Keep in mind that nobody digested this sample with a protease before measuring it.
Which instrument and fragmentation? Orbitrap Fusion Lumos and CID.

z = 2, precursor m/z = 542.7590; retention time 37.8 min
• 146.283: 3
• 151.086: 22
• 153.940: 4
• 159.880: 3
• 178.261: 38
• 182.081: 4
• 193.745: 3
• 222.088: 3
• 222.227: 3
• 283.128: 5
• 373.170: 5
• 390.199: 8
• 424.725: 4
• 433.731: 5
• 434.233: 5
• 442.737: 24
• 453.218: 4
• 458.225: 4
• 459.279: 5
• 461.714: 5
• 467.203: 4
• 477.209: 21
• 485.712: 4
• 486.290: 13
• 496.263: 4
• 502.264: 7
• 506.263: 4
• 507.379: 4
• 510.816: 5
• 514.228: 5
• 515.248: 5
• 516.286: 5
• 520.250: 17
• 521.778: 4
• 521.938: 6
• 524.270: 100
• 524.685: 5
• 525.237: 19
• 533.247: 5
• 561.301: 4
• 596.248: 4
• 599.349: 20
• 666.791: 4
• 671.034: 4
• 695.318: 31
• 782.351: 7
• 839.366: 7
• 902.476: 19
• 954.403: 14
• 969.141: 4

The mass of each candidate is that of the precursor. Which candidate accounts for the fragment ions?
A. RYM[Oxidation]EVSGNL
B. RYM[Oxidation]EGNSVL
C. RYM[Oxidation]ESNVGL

A
Matched fragment ions of the b and y series: 7 for A, 3 for B and 3 for C.

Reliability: confident
Peaks accounted for: 695.32 is b(5), 477.21 is b(8)^2+, 390.20 is y(4), 782.35 is b(6), 839.37 is b(7), 373.17 is y(4)-NH3, 467.20 is b(3), 596.25 is b(4)